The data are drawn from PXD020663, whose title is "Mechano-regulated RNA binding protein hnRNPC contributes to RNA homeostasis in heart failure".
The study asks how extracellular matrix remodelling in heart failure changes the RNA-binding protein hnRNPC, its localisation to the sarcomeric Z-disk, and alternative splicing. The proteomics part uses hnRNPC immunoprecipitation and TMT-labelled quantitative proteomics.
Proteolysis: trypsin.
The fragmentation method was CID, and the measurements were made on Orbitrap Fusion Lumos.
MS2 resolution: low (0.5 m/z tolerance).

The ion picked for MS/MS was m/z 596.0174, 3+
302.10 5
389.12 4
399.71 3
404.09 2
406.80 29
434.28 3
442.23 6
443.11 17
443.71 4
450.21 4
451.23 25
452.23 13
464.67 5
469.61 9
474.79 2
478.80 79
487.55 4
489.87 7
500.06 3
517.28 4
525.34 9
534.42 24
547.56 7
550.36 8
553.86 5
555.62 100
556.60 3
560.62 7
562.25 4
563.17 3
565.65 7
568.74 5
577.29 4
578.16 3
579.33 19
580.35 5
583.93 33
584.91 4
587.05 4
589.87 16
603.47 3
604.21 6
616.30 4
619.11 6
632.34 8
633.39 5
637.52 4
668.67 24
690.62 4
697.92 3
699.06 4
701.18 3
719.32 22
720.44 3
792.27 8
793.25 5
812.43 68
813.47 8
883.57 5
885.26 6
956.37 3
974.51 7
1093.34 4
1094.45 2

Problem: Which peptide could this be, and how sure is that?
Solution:
1. (tmtpro)-VLDSPSAPVNLTIR | 99%

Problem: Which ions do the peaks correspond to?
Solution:
b_7-H2O++ 478.80
y_7+ 812.43
y_7++ 406.80
y_10++ 534.42
b_4+ 719.32
parent-H2O+++ 589.87
y_10-H2O++ 525.34
y_7+ isotope 813.47
b_3+ 632.34
b_7+ 974.51
y_8++ 442.23
y_8+ 883.57
b_2+ 517.28
y_3+ 389.12
y_5+ 616.30
b_4+ isotope 720.44
b_1+ 404.09

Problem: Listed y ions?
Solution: y3, y5, y7, y8 and y10.

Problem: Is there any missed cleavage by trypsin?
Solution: There are none.

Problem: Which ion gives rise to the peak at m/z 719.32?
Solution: That peak, m/z 719.32, is b_4+: the first 4 residues (VLDS), charge 1+.